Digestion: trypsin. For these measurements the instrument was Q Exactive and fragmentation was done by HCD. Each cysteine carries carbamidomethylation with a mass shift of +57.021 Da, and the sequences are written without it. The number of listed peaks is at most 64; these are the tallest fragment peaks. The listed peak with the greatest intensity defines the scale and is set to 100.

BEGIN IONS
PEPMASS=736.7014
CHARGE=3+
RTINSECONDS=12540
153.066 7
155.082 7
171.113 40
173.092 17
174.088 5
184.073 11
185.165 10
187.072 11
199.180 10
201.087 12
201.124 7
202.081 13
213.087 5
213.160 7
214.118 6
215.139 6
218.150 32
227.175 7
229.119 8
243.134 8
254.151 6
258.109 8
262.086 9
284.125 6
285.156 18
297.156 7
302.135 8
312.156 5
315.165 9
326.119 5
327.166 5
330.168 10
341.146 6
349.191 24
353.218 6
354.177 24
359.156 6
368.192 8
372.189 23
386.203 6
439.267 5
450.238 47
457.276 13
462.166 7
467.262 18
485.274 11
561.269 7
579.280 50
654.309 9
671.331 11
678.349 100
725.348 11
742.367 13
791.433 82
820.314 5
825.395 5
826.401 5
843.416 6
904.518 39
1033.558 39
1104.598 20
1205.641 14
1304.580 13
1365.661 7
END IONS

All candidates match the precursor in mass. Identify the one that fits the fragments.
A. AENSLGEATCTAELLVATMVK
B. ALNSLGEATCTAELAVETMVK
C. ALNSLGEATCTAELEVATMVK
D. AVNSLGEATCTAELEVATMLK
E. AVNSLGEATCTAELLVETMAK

The answer is AVNSLGEATCTAELLVETMAK, option E. Matched ions (b and y): 1 for A, 1 for B, 1 for C, 14 for D and 19 for E.

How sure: 99%
Marked peaks: 155.082 [internal AT-H2O], 171.113 [b2+], 173.092 [internal AT], 174.088 [internal NS-CO], 184.073 [internal NS-H2O], 185.165 [internal LV-CO], 187.072 [internal GE], 199.180 [internal LL-CO], 201.087 [internal EA], 201.124 [y2-NH3+], 202.081 [internal NS], 213.160 [internal LV], 214.118 [internal VN], 215.139 [internal EL-CO], 218.150 [y2+], 227.175 [internal LL], 229.119 [internal VE], 243.134 [internal EL], 258.109 [internal GEA], 262.086 [internal TC], 284.125 [internal EAT-H2O], 285.156 [b3+], 297.156 [internal NSL-H2O], 302.135 [internal EAT], 312.156 [internal VET-H2O], 315.165 [internal NSL], 330.168 [internal VET], 349.191 [y3+], 354.177 [b4-H2O+], 359.156 [internal GEAT], 372.189 [b4+], 450.238 [y4+], 457.276 [a5+], 462.166 [internal EATC], 467.262 [b5-H2O+], 485.274 [b5+], 561.269 [y5-H2O+], 579.280 [y5+], 654.309 [b7-NH3+], 671.331 [b7+], 678.349 [y6+], 725.348 [b8-NH3+], 742.367 [b8+], 791.433 [y7+], 826.401 [b9-NH3+], 843.416 [b9+], 904.518 [y8+], 1033.558 [y9+], 1104.598 [y10+], 1205.641 [y11+], 1304.580 [b13+], 1365.661 [y12+]